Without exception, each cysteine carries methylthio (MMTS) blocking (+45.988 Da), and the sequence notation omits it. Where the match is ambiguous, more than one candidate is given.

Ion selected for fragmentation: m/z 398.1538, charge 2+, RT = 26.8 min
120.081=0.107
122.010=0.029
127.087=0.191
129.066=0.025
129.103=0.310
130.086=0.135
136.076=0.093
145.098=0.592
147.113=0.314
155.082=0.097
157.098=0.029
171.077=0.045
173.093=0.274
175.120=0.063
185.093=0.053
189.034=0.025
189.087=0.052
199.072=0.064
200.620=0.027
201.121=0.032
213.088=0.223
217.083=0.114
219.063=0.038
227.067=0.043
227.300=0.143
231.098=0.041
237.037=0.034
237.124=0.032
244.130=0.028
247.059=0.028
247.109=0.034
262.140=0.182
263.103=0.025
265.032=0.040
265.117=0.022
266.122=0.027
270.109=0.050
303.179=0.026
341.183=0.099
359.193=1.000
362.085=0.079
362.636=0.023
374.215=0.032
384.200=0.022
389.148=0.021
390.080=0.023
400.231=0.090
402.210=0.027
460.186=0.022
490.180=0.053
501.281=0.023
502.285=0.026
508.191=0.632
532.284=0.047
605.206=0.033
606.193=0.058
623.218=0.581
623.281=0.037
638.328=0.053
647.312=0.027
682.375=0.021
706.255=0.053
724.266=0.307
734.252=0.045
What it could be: {"ATDCPDK": "high"}
Elemental formula: C30H50N8O13S2 | Calculated monoisotopic mass: 794.2939 Da | Precursor error: -1.0 ppm | Matched intensity: 78% | Bond coverage: 6 of 6 | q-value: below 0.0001 | Neutral mass: 794.293 Da | Order not fixed by the main ion series: none
Annotated peaks:
ion	m/z
y1-H2O	129.103
y1-NH3	130.086
a2	145.098
y1	147.113
b2-H2O	155.082
b2	173.093
PD-CO internal	185.093
TD-CO internal	189.087
TD-H2O internal	199.072
PD internal	213.088
TD internal	217.083
CP-CO internal	219.063
DC-CO internal	237.037
y2-H2O	244.130
CP internal	247.059
y2	262.140
DC internal	265.032
b3-H2O	270.109
y3-H2O	341.183
y3	359.193
DCP internal	362.085
y6^2	362.636
p-H2O^2	389.148
y4-H2O	490.180
y4	508.191
y5-H2O	605.206
y5-NH3	606.193
y5	623.218
y6-H2O	706.255
y6	724.266

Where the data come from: The sample derives from Arabidopsis thaliana. The sample: strain: Col-0; material: seedlings, 7-day-old; extract: streptavidin pull-down of biotinylated proteins, on-bead trypsin digest. Protease used: trypsin. Run on Orbitrap Exploris 480, fragmented with HCD.